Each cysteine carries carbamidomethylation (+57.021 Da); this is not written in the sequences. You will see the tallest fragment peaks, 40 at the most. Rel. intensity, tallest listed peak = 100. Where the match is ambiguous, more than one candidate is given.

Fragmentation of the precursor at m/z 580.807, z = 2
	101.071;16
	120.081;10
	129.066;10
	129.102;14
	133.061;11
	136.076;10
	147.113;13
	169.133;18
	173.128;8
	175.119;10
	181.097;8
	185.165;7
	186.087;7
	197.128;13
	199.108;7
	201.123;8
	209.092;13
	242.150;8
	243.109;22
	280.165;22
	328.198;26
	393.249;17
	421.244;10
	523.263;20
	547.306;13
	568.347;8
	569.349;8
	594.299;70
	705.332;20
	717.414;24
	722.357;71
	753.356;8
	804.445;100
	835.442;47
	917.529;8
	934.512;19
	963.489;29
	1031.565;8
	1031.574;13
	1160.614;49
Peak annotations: imm Q 101.071 | imm F 120.081 | y1 175.119 | a2 199.108 | b2-H2O 209.092 | b4-H2O 421.244 | y4 523.263 | y5 594.299 | y6-NH3 705.332 | y6 722.357 | y7 835.442 | y8 934.512 | y9 1031.565
Assignment: EPVLQANFSR
Est. probability: 99%
Modified residues: none
Elemental formula: C51H81N15O16
Monoisotopic mass: 1159.5986 Da
Explained intensity: 40%
Backbone bonds with an ion: 7 of 9
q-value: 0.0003
Precursor neutral mass: 1159.599 Da
Residues the ladder does not order: N7-S9

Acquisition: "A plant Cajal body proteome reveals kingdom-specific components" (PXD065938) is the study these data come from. The sample derives from Nicotiana benthamiana. The study isolates plant Cajal bodies from Nicotiana benthamiana leaves by fluorescence-activated nuclei and particle sorting of coilin-GFP-labelled particles and profiles them by label-free proteomics against nuclear input and negative-control samples. TurboID proximity labelling with Cajal body proteins as baits, against free TurboID, complements the isolated proteome. The deposited runs are search-engine peak list partitions, each pooling spectra from all samples of one experiment. Conditions of this sample: material: leaf nuclear fractions and isolated Cajal bodies; extract: fluorescence-activated sorted nuclei and particles, crosslink reversed; method: label-free, Orbitrap Exploris 480, top20 HCD; pooled peak list. Proteolysis: trypsin. Processing: isotope clusters collapsed and converted to charge 1; other peaks left as measured.